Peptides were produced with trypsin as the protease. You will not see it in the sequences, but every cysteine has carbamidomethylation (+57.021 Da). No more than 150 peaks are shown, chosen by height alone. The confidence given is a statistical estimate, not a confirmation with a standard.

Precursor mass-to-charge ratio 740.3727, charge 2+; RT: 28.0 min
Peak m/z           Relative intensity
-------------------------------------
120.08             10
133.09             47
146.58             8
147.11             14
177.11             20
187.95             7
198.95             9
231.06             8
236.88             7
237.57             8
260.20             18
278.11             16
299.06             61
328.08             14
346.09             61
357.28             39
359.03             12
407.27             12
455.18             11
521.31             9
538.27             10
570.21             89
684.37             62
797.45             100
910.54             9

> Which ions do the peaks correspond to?
y1+ (147.11) | y2+ (260.20) | y3+ (407.27) | y4+ (521.31) | y5+ (684.37) | y6+ (797.45) | y7+ (910.54) | b4+ (455.18) | b5+ (570.21) | internal DD (231.06) | internal YN (278.11) | internal DDD (346.09) | imm F (120.08)

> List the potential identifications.
1) [-17.0265]-QLDDDIIYNFLK (prob. 99%)

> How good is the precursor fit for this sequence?
Calculated m/z: 740.3719; error: +1.0 ppm.

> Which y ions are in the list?
y1, y2, y3, y4, y5, y6 and y7.

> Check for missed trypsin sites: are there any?
There are none.

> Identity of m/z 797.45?
The signal at m/z 797.45 corresponds to y6+, namely the last 6 residues (IYNFLK), charge 1+.